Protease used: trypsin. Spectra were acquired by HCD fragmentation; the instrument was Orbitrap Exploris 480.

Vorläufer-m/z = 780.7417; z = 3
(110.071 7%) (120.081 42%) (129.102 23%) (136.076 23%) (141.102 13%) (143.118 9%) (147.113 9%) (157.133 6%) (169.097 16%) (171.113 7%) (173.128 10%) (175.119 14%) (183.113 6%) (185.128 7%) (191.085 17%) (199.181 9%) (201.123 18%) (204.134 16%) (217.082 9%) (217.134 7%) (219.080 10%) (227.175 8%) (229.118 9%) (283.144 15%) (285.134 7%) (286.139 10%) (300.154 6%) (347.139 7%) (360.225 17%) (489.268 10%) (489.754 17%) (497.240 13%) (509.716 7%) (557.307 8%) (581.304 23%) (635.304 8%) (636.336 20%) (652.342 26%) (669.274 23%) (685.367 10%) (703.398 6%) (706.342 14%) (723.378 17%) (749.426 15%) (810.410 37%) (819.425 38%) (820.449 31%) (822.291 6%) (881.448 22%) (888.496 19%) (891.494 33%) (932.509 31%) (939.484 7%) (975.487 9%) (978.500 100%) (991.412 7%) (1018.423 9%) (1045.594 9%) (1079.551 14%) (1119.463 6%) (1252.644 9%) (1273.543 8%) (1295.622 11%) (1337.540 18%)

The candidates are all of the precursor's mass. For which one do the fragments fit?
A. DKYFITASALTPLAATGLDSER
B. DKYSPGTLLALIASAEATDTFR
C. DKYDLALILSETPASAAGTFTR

DKYDLALILSETPASAAGTFTR, listed as C. The counts of b and y ions that match are 1 for A, 1 for B and 15 for C.

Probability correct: 99%
Assignments:
978.50 → y10
120.08 → imm F
819.43 → b7
810.41 → y8
932.51 → b8
652.34 → y6
581.30 → y5
136.08 → imm Y
881.45 → y9
201.12 → internal-LS
723.38 → y7
489.75 → y10(2+)
169.10 → internal-PA
175.12 → y1
1079.55 → y11
706.34 → b6
141.10 → internal-PA-CO
1295.62 → y13
173.13 → internal-LS-CO
229.12 → internal-DL
199.18 → internal-LI-CO
217.08 → internal-SE
1045.59 → b9
635.30 → b5
227.18 → internal-LI
185.13 → internal-LA
300.15 → internal-DLA
183.11 → internal-LS-H2O
157.13 → internal-LA-CO